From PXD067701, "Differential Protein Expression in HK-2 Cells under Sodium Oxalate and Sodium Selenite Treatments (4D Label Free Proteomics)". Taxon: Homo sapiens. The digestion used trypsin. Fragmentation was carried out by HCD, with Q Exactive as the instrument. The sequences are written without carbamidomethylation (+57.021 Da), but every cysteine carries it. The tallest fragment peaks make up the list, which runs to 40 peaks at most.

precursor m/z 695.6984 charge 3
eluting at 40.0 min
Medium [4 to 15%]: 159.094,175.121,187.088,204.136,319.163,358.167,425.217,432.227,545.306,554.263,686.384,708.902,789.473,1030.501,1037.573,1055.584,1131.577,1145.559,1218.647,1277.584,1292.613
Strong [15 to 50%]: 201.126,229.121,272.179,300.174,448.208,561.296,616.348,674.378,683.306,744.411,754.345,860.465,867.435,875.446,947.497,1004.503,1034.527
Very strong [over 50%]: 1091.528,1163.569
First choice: KPVLTQESATYIAEEYSR
How sure: probable, 90%
PTMs: none; Molecular formula: C92H145N23O32; Precursor error: +14.7 ppm; Intensity explained: 21%; Source protein: DNA replication licensing factor MCM3 (MCM3, P25205); Position in protein: 579-596; Protein's organism: Homo sapiens
Labelled peaks: 754.35 [y6] | 867.44 [y7] | 683.31 [y5] | 1037.57 [b10-H2O] | 1030.50 [y8] | 1218.65 [b11] | 1055.58 [b10] | 554.26 [y4] | 175.12 [y1] | 425.22 [y3]